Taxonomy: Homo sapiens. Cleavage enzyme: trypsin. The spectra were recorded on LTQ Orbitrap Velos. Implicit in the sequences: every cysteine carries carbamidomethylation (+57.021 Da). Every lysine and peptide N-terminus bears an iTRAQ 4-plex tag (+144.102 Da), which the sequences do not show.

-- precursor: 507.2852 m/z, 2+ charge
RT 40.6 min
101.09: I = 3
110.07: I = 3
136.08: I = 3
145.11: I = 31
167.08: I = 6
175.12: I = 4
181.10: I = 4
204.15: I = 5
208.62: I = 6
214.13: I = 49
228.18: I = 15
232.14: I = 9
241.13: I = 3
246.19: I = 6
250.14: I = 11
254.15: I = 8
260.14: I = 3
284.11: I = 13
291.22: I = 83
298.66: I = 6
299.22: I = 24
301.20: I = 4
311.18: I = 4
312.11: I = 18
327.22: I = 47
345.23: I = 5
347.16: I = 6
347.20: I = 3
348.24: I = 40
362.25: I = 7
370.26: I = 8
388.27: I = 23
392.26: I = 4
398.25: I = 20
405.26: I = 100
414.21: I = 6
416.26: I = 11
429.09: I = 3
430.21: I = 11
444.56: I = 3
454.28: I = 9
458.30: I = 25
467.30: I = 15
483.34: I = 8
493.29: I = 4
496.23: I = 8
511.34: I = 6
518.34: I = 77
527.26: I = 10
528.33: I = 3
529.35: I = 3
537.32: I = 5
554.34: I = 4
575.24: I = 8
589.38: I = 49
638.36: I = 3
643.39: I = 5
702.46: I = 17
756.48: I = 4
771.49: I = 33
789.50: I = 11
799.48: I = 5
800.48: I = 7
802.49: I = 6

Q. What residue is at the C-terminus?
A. It is lysine (K).

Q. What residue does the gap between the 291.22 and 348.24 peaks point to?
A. A gap of 57.02 fits glycine (G), residue mass 57.02.

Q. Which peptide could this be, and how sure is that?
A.
1. S[Phospho]LALGGK, 0.99

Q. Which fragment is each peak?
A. intact tag (145.11), a1 (284.11), y1 (291.22), b1 (312.11), b2-H3PO4 (327.22), y2 (348.24), b3-H3PO4 (398.25), y3 (405.26), precursor-H3PO4++ (458.30), b3 (496.23), b4-H3PO4 (511.34), y4 (518.34), y5 (589.38), y6 (702.46)

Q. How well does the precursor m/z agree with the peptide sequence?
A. Using the theoretical m/z of 507.2854, one obtains an error of -0.3 ppm.